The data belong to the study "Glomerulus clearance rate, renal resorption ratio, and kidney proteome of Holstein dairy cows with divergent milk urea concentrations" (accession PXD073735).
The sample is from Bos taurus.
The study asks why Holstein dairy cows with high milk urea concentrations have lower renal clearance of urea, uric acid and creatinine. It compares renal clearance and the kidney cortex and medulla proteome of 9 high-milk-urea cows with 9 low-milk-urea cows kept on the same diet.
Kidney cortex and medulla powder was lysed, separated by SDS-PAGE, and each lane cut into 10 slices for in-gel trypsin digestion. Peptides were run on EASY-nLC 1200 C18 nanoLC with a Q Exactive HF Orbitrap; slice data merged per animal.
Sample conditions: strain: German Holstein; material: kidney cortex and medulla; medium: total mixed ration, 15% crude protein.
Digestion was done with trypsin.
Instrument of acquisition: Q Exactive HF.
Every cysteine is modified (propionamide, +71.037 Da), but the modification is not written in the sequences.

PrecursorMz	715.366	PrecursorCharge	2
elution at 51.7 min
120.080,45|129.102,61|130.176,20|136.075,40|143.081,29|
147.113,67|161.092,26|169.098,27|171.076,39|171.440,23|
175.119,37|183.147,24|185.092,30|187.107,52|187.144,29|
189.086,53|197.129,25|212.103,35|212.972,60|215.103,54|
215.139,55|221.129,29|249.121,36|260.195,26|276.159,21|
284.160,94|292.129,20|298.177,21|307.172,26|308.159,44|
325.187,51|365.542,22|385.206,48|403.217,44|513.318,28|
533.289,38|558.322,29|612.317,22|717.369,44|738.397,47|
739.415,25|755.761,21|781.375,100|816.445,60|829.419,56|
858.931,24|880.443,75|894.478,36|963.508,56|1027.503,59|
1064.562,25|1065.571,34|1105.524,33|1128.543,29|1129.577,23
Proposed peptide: STLTFVTM[Oxidation]SGELK, probability 99%
Monoisotopic mass: 1428.7170 Da | Intensity explained: 44% | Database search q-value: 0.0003 | From protein: Phenazine biosynthesis-like domain-containing protein (PBLD, Q2HJF4) | Position in protein: 99-111 | Peptide ends: one end was not made by the enzyme | Residues the ladder does not order: S1-T2, T7-M8, S9-E11
Explained peaks: y7 (781.375) | b3-H2O (284.160) | y8 (880.443) | y1 (147.113) | y1-H2O (129.102) | y8-CH4SO (816.445) | y9 (1027.503) | y9-CH4SO (963.508) | b2 (189.086) | b4-H2O (385.206) | F immonium (120.080) | b4 (403.217) | b2-H2O (171.076) | y5 (533.289) | y10 (1128.543) | y2 (260.195) | a2 (161.092) | y10-CH4SO (1064.562) | y11-H2O++ (612.317)